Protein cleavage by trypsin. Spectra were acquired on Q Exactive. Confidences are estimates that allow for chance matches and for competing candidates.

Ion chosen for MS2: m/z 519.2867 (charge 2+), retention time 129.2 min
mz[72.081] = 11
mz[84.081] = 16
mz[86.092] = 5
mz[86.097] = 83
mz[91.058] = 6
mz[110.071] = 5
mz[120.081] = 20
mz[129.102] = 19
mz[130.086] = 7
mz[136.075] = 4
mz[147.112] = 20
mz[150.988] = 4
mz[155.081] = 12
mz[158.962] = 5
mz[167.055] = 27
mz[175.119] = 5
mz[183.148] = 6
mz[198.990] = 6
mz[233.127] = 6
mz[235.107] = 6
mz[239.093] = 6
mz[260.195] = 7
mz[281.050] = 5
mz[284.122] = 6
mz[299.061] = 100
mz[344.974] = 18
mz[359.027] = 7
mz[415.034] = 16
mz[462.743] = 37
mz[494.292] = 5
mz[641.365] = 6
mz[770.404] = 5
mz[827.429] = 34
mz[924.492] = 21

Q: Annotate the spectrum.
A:
y1 147.112
y2 260.195
y4 494.292
y5 641.365
y6 770.404
y7 827.429
y8 924.492
y8++ 462.743
y1-H2O 129.102
y1-NH3 130.086
a2 183.148
internal PG 155.081
internal FS 235.107
internal PGE 284.122
immonium K-NH3 84.081
immonium L/I 86.097
immonium F 120.081

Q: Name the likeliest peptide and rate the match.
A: {"LPGEFSFLK": 0.99}

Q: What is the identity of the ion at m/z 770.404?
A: m/z 770.404, ion y6, the last 6 residues (EFSFLK), charge 1+.